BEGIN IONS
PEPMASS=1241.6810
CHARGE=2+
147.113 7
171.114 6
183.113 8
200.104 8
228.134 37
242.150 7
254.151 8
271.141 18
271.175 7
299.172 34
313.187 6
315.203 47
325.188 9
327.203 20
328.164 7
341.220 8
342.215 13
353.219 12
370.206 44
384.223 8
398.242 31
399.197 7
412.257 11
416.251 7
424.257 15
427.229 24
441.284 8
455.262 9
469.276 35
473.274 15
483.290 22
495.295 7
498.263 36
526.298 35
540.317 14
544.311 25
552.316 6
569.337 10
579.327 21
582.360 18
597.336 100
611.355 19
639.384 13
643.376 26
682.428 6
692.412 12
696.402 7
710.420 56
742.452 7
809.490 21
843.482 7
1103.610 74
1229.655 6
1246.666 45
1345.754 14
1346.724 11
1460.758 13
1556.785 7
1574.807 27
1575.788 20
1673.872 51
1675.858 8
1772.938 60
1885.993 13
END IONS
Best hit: GAVIAAGAVIVNDVEPYTVVAGTPAK (leaning, 70%); else GAVIAAGAIVVNDVEPYTVVAGTPAK (doubtful, 5%); else other (doubtful, 25%)
These differ by one swap of neighbours.
Neutral mass: 2481.347 Da
Ions assigned, taking the likeliest candidate:
1103.610,y11
1772.938,y17
710.420,b9
315.203,y3
228.134,b3
526.298,y6-H2O
299.172,int(AGAV)
398.242,y4-H2O
643.376,y7
544.311,y6
483.290,b6
327.203,int(IVN)
611.355,b8
271.141,int(AAGA)
473.274,y5
540.317,b7
692.412,b9-H2O
412.257,b5
455.262,y5-H2O
200.104,int(AAG)
341.220,b4
147.113,y1
843.482,y9
416.251,y4
742.452,y8
313.187,int(IAAG)
171.114,int(AV)
682.428,a9

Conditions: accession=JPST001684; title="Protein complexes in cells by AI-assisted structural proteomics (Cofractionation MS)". Sample from Bacillus subtilis subsp. subtilis str. 168. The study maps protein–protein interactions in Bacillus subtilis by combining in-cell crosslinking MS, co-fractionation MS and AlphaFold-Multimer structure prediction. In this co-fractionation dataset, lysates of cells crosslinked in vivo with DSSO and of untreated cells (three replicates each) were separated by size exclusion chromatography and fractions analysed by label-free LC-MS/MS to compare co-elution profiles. Enzymatic digestion was performed using trypsin. The instrument was Q Exactive.